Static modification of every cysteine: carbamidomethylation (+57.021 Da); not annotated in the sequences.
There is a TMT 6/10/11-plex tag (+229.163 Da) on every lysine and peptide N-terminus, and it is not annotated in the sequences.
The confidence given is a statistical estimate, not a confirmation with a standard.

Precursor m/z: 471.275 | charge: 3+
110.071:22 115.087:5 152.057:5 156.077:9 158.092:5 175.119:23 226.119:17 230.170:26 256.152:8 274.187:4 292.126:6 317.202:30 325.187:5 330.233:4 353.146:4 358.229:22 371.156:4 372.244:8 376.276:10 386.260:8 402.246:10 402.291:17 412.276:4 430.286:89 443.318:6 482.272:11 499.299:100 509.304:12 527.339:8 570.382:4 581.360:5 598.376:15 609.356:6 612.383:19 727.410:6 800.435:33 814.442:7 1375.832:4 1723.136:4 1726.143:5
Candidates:
1) SIPASDLPQVR, 0.99
Modified residues: only the fixed ones
Theoretical neutral mass: 1410.8034 Da
Share of listed intensity explained: 74%
Backbone bonds with an ion: 10 of 10
Protein: Unconventional myosin-Id (MYO1D, O94832)
Location: 791-801
Organism: Homo sapiens
Peak annotations:
110.071 22 ?
115.087 5 ?
152.057 5 ?
156.077 9 ?
158.092 5 y1-17
175.119 23 y1
226.119 17 PQ internal
230.170 26 whole tag
256.152 8 ?
274.187 4 y2
292.126 6 ?
317.202 30 b1
325.187 5 PQV internal
330.233 4 ?
353.146 4 ?
358.229 22 ?
371.156 4 PASD internal
372.244 8 ?
376.276 10 ?
386.260 8 ?
402.246 10 y3
402.291 17 a2
412.276 4 b2-18
430.286 89 b2
443.318 6 ?
482.272 11 y4-17
499.299 100 y4
509.304 12 ?
527.339 8 b3
570.382 4 a4
581.360 5 ?
598.376 15 b4
609.356 6 ?
612.383 19 y5
727.410 6 y6
800.435 33 b6
814.442 7 y7
1375.832 4 ?
1723.136 4 ?
1726.143 5 ?

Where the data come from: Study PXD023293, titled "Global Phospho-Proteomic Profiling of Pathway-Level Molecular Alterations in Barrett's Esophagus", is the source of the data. The specimen is from Homo sapiens. Recorded for this sample: material: esophageal biopsy; multiplexed: Barrett's esophagus, paired adjacent normal and non-Barrett's control biopsies. The digest was prepared with trypsin. Tandem mass spectra were obtained on Q Exactive HF-X. These are deconvoluted peaks, so an ion of higher charge, the precursor included, can appear at its 1+ m/z.